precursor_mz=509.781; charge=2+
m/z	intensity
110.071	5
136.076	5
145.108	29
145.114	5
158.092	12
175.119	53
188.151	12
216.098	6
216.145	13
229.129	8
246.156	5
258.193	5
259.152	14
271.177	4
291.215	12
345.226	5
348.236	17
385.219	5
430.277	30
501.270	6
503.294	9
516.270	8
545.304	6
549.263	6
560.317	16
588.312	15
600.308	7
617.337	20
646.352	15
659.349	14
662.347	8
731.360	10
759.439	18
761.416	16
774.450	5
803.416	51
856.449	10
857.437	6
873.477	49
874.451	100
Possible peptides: {"(+144.10)-AWNTNLR": "very strong, 99%"}
PTMs: an iTRAQ 4-plex tag on the N-terminus
Molecular formula: C42[13C]3H71N14[15N]O12
Calculated mass: 1017.5478 Da
Intensity explained: 37%
Cleavages seen: 5 of 6
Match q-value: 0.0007
Protein's organism: Mus musculus
Observed mass: 1017.547 Da
Fragment matches:
m/z 175.119: y1
m/z 503.294: y4
m/z 617.337: y5
m/z 803.416: y6
m/z 216.145: b1
m/z 516.270: b3
m/z 731.360: b5
m/z 158.092: y1-17
m/z 271.177: y2-17
m/z 385.219: y3-17
m/z 600.308: y5-17
m/z 188.151: a1
m/z 501.270: parent-17^2
m/z 145.108: cleaved tag

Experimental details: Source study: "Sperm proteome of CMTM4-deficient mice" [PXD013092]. The sample under study is from Mus musculus. Experimental condition: material: sperm; itraq mix: Cmtm4 knockout and wild type. The peptides result from digestion with trypsin. Acquired on Q Exactive.